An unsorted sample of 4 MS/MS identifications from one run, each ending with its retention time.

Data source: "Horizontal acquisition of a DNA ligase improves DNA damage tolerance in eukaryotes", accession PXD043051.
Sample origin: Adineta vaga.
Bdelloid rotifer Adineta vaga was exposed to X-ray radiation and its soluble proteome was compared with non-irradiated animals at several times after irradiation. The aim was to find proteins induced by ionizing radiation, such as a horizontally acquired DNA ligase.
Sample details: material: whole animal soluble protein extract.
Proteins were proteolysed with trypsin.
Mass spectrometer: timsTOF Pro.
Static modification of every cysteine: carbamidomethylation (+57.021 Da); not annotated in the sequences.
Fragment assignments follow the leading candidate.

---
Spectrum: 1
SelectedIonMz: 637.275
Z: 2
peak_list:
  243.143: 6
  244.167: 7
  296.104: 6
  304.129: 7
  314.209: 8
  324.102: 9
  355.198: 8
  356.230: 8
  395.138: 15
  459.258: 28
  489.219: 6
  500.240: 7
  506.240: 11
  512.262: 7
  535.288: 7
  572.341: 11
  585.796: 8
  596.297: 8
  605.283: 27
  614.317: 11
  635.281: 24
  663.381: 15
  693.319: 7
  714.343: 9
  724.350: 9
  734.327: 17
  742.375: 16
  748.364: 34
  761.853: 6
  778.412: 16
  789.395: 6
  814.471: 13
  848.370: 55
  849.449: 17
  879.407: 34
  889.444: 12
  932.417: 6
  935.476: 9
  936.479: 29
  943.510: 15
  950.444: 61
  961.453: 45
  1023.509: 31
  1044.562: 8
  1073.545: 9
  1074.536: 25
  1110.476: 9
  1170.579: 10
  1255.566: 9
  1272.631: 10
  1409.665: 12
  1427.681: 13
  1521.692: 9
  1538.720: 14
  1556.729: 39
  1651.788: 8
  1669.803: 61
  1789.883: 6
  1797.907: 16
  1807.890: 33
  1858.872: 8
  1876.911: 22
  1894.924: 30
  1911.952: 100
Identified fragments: 506.240: y4 | 635.281: y5 | 748.364: y6 | 879.407: y7 | 950.444: y8 | 1110.476: y9 | 324.102: b2 | 395.138: b3 | 296.104: a2
Leading candidate: YCAMIENNMK
Est. probability: 0.99
Likely interfering peptide: NDTEEILPTNK [z=2] - 459.258: y4 | 572.341: y5 | 814.471: y7 | 943.510: y8 | 1044.562: y9
RT: 31.7 min

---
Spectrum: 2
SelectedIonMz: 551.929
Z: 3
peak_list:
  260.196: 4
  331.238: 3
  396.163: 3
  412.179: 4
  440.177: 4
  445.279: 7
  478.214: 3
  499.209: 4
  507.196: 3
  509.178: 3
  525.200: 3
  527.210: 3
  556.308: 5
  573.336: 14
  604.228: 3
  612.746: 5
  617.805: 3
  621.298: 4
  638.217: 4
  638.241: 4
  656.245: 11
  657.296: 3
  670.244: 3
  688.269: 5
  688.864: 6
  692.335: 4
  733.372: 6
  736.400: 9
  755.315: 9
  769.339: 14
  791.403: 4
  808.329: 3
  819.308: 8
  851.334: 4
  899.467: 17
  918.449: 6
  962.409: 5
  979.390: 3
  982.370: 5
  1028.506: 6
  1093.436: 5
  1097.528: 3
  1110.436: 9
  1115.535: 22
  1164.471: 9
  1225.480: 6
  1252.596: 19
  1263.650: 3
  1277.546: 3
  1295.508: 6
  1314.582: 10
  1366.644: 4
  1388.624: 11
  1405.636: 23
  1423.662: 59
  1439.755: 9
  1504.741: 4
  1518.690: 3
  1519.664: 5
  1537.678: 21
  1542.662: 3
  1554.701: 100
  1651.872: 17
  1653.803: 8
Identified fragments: 260.196: y2 | 331.238: y3 | 445.279: y4 | 573.336: y5 | 736.400: y6 | 899.467: y7 | 1028.506: y8 | 1115.535: y9 | 1252.596: y10 | 1366.644: y11 | 1423.662: y12 | 1554.701: y13 | 755.315: b7 | 556.308: y5-NH3 | 1097.528: y9-H2O | 1537.678: y13-NH3 | 769.339: y13-NH3^2+ | 396.163: internal GNHS
Leading candidate: VMGNHSEYYQNALK
Est. probability: 0.99
RT: 26.1 min

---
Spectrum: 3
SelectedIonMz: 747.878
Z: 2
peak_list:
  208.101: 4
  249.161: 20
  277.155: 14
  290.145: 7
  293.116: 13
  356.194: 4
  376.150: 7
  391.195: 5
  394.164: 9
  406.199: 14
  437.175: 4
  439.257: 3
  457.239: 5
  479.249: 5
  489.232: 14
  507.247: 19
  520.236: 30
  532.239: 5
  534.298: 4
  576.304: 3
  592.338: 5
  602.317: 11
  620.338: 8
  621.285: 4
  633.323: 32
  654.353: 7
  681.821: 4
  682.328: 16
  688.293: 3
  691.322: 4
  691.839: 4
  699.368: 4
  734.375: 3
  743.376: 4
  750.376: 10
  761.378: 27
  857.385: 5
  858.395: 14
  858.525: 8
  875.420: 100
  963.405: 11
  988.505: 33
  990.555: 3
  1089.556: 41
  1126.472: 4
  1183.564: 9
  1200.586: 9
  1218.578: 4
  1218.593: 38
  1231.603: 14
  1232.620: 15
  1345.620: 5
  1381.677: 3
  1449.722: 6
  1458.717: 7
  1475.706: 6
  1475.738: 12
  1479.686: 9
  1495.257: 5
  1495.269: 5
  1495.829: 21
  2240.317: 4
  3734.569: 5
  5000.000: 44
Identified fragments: 290.145: y2 | 391.195: y3 | 520.236: y4 | 633.323: y5 | 761.378: y6 | 875.420: y7 | 988.505: y8 | 1089.556: y9 | 1218.593: y10 | 1381.677: y11 | 277.155: b2 | 406.199: b3 | 507.247: b4 | 620.338: b5 | 734.375: b6 | 743.376: y6-H2O | 858.395: y7-NH3 | 1200.586: y10-H2O | 682.328: y11-H2O^2+ | 489.232: b4-H2O | 602.317: b5-H2O | 249.161: a2 | 479.249: a4 | 592.338: a5 | 293.116: internal YE | 356.194: internal INQ | 376.150: internal YET-H2O | 394.164: internal YET | 457.239: internal TINQ
Leading candidate: IYETINQIETDR
Est. probability: 0.99
RT: 43.8 min

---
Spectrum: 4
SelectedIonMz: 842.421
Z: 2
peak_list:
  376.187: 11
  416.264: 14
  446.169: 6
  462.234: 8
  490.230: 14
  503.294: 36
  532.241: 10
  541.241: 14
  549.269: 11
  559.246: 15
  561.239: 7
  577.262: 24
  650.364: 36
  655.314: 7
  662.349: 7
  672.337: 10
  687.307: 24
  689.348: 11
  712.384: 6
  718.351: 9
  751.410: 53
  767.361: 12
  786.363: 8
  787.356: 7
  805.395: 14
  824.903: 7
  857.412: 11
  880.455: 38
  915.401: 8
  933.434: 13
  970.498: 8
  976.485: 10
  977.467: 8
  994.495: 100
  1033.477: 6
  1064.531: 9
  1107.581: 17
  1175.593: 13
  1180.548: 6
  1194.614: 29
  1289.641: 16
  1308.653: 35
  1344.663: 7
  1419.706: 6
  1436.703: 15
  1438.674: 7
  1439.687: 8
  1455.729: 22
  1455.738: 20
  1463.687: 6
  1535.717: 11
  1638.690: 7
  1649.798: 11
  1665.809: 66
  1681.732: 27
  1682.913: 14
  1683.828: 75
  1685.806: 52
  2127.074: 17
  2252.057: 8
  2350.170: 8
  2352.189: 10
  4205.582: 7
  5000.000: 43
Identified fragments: 416.264: y3 | 503.294: y4 | 650.364: y5 | 751.410: y6 | 880.455: y7 | 994.495: y8 | 1107.581: y9 | 1194.614: y10 | 1308.653: y11 | 1455.729: y12 | 376.187: b3 | 490.230: b4 | 577.262: b5 | 933.434: b8 | 976.485: y8-H2O | 977.467: y8-NH3 | 559.246: b5-H2O | 672.337: b6-H2O | 787.356: b7-NH3 | 462.234: a4 | 549.269: a5 | 1683.828: precursor
Leading candidate: IDFNSLNETFSLQR
Est. probability: 0.99
RT: 76.8 min